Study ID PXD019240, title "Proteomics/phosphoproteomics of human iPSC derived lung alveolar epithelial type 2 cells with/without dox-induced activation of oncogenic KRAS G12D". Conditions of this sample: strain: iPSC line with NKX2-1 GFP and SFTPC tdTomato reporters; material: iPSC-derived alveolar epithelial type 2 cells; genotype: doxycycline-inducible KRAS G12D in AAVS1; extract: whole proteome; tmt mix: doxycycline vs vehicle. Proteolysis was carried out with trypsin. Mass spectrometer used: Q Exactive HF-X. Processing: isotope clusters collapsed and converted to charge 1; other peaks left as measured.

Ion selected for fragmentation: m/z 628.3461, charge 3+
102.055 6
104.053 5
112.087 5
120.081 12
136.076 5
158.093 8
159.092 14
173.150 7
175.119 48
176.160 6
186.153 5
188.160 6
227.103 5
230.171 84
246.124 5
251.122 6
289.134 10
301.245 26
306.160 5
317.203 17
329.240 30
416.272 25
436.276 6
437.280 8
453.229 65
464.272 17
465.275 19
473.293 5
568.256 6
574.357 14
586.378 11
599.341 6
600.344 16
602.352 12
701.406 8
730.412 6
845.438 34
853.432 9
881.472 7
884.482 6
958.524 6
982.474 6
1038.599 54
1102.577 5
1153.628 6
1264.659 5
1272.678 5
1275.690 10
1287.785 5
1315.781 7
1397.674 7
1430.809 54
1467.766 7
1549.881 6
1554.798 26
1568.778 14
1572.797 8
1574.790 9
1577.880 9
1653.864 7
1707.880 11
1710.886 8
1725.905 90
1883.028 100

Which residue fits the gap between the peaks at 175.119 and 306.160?
The distance between the peaks is 131.041, which fits the residue mass of methionine (M), 131.040.

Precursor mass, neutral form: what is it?
The expression (m/z − 1.00728) × 3 evaluates to 1882.016 Da.

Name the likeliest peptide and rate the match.
(+229.16)-VSWQDLK(+229.16)DFMR
Certainty: confident
Runners-up: nothing close

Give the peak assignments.
1883.028 -> parent | 230.171 -> intact tag | 453.229 -> y3 | 1430.809 -> b8 | 1038.599 -> y6 | 175.119 -> y1 | 845.438 -> b5 | 329.240 -> b1 | 1554.798 -> y10 | 301.245 -> a1 | 416.272 -> b2 | 574.357 -> a3 | 159.092 -> imm W | 120.081 -> imm F | 602.352 -> b3 | 586.378 -> DLK(+229.16) internal | 289.134 -> y2-17 | 1577.880 -> b9 | 158.093 -> y1-17 | 701.406 -> DLK(+229.16)D internal | 1467.766 -> y9 | 1315.781 -> b7 | 730.412 -> b4 | 1153.628 -> y7 | 1549.881 -> a9 | 958.524 -> b6 | 568.256 -> y4 | 112.087 -> imm R-17 | 306.160 -> y2 | 104.053 -> imm M | 1264.659 -> y8-17 | 473.293 -> K(+229.16)D internal | 1287.785 -> a7

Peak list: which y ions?
y1, y2, y3, y4, y6, y7, y9 and y10.

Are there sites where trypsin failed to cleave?
1; cleavage was missed after K7.